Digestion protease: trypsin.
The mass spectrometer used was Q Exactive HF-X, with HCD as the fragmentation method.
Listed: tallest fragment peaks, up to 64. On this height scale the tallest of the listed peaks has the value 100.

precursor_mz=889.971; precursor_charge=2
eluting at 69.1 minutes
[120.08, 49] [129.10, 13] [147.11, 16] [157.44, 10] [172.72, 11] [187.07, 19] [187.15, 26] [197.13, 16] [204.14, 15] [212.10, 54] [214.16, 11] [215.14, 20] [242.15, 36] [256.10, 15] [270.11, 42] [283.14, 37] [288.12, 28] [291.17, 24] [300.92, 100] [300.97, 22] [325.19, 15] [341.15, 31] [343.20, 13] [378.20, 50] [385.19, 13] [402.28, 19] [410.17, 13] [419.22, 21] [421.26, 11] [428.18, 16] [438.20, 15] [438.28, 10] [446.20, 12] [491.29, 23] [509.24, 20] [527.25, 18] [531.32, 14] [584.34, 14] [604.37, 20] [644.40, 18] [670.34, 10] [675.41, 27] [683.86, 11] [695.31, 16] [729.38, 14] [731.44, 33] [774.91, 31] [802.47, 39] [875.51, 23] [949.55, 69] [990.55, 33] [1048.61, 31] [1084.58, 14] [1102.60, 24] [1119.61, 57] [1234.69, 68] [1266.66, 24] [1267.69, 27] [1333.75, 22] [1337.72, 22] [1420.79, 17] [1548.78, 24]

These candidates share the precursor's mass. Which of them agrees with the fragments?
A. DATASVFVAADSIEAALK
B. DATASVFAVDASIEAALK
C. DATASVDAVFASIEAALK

Selected: C, DATASVDAVFASIEAALK.

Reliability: 99%
Ion assignments: 120.08 is imm. F, 129.10 is y1-H2O, 147.11 is y1, 187.07 is b2, 270.11 is b3-H2O, 288.12 is b3, 341.15 is b4-H2O, 402.28 is y4, 428.18 is b5-H2O, 446.20 is b5, 527.25 is b6-H2O, 531.32 is y5, 644.40 is y6, 731.44 is y7, 802.47 is y8, 949.55 is y9, 1048.61 is y10, 1234.69 is y12, 1333.75 is y13, 1420.79 is y14